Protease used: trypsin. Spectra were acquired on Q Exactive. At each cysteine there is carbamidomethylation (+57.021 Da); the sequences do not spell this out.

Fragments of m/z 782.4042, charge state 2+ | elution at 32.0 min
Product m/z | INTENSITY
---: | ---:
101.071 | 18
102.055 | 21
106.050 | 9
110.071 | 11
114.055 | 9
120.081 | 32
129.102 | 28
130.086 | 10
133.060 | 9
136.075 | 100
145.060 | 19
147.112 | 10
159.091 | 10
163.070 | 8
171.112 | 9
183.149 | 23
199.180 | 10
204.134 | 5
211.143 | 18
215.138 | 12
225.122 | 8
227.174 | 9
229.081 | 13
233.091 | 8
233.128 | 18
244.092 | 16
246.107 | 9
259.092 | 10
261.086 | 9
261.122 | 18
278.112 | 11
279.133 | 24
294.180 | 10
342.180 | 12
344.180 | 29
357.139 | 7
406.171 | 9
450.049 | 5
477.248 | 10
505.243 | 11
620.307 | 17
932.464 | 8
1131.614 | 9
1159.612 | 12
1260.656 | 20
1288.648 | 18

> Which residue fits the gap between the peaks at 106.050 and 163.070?
The residue mass of glycine (G) is 57.021, which matches the gap of 57.020.

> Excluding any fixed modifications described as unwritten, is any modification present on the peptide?
No.

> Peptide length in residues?
Peptide length = 13 residues.

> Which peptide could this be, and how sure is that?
{"YNQILRIEEELGS": "99%"}

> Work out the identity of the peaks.
imm Q 101.07 | imm E 102.06 | y(1) 106.05 | imm Y 136.08 | y(2)-H2O 145.06 | y(2) 163.07 | b(2)-NH3 261.09 | b(2) 278.11 | b(3) 406.17 | y(8) 932.46 | a(9) 1131.61 | b(9) 1159.61 | a(10) 1260.66 | b(10) 1288.65

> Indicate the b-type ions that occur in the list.
b2, b3, b9 and b10.

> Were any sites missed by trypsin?
1, located after R6.